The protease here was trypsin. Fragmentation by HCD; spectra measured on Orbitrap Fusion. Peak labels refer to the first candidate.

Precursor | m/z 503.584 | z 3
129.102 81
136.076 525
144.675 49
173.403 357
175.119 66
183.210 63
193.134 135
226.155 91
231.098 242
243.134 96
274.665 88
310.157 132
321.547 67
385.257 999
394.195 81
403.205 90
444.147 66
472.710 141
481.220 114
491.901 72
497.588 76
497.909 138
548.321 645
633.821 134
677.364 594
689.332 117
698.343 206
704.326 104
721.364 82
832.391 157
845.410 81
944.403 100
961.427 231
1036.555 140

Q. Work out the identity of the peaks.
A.
175.119  y1 +R
385.257  y3 +PL
193.134  y3 2+
548.321  y4 +Y
274.665  y4 2+
677.364  y5 +E
226.155  b2 +PK
704.326  b6
832.391  b7 +Q
961.427  b8 +E
481.220  b8 2+
845.410  y7-NH3
944.403  b8-NH3
472.710  b8-NH3 2+
497.588  precursor-H2O 3+
497.909  precursor-NH3 3+
136.076  imm Y

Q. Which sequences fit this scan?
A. PKEEYGQEYPLR (confident, 99%)

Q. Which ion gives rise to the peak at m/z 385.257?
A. The annotation at m/z 385.257 is y3, which stands for the last 3 residues (PLR), charge 1+.

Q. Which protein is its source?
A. SnoaL-like domain protein (FEAC_10700, A0A0D8FV33), residues 142 to 153.